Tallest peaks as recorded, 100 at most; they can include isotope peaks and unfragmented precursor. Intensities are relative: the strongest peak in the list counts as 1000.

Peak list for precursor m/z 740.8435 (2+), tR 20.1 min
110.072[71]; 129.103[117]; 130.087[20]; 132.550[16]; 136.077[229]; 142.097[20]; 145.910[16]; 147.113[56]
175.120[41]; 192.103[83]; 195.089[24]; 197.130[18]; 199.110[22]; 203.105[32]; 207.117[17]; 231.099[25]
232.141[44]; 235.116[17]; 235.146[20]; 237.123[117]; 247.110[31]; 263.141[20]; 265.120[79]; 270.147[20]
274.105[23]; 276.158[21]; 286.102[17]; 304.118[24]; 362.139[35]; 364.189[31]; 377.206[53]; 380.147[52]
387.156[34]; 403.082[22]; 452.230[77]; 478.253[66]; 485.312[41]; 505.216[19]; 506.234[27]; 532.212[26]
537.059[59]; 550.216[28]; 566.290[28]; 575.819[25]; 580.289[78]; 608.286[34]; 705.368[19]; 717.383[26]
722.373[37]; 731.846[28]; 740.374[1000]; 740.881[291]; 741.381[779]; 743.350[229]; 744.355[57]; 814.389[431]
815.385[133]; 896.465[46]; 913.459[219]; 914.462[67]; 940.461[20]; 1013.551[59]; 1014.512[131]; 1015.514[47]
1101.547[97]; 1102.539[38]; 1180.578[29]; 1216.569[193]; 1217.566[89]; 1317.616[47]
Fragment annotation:
  175.120 y1
  232.141 y2
  452.230 y4
  580.289 y5
  743.350 y6
  814.389 y7
  913.459 y8
  1014.512 y9
  1101.547 y10
  1216.569 y11
  1317.616 y12
  265.120 b2
  380.147 b3
  247.110 b2-H2O
  362.139 b3-H2O
  550.216 b5-H2O
  237.123 a2
  731.846 p-H2O²⁺
  304.118 int(TDS)
  136.077 immonium Y
  744.355 y6 iso1
  815.385 y7 iso1
  914.462 y8 iso1
  1015.514 y9 iso1
  1217.566 y11 iso1
Best candidate: YTDSTVAYQGYGR (firm, 99%)
Mods: none
Elemental formula: C65H93N17O23
Calculated mass: 1479.6630 Da
Precursor mass error: +6.4 ppm
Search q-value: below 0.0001
Protein: Thymidylate kinase (tmk, A0A4P6HQ21)
Location: 94-106

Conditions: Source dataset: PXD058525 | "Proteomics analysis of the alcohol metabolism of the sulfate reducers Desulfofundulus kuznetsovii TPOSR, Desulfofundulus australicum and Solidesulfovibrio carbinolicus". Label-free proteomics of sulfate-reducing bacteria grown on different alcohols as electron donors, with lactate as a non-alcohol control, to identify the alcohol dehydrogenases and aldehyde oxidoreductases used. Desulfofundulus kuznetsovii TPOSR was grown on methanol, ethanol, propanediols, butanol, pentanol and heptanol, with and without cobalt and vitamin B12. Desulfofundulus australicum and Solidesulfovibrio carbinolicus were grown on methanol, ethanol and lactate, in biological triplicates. The sample: material: cells; genotype: wild type; treatment: electron donor: methanol; dose: 20 mM; medium: sulfate basal medium with cobalt and vitamin B12; time: mid-exponential phase. Cleaved with trypsin. Peptides were fragmented with HCD and the spectra were recorded on Orbitrap Exploris 480.